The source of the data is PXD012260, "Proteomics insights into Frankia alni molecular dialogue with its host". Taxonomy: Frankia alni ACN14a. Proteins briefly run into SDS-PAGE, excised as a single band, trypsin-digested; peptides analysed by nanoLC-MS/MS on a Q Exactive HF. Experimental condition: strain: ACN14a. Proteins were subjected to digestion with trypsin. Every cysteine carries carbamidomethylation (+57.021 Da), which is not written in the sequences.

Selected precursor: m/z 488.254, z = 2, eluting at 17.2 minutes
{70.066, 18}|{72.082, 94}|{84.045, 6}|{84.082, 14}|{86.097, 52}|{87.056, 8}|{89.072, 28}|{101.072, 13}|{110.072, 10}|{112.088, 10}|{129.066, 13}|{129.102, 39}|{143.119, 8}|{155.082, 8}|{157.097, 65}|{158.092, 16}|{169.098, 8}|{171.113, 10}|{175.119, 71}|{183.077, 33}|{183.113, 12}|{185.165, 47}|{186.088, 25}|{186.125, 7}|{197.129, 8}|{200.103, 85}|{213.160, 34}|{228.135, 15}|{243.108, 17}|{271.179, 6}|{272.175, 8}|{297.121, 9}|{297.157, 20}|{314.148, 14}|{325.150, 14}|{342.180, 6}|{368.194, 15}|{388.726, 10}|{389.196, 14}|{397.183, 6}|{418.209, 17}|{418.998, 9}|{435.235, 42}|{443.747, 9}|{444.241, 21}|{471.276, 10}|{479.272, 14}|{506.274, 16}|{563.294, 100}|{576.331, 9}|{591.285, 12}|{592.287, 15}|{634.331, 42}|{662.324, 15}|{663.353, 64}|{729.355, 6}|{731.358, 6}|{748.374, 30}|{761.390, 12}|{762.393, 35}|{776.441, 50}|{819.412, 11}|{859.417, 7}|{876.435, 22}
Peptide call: VGANAGAPYR [high]
Molecular formula: C42H66N14O13
Theoretical neutral mass: 974.4934 Da
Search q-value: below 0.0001
Organism: Frankia alni
Neutral mass: 974.493 Da
Interpreted peaks:
m/z 175.119: y1 +R
m/z 435.235: y3 +PY
m/z 506.274: y4 +A
m/z 563.294: y5 +G
m/z 634.331: y6 +A
m/z 748.374: y7 +N
m/z 819.412: y8 +A
m/z 876.435: y9 +G
m/z 157.097: b2 +VG
m/z 228.135: b3 +A
m/z 342.180: b4 +N
m/z 158.092: y1-NH3
m/z 418.209: y3-NH3
m/z 325.150: b4-NH3
m/z 129.102: a2
m/z 101.072: int. GA-CO
m/z 129.066: int. GA
m/z 169.098: int. AP
m/z 186.088: int. AN
m/z 200.103: int. AGA
m/z 243.108: int. GAN
m/z 297.157: int. AGAP
m/z 314.148: int. GANA
m/z 70.066: imm. P
m/z 72.082: imm. V
m/z 87.056: imm. N
m/z 112.088: imm. R-NH3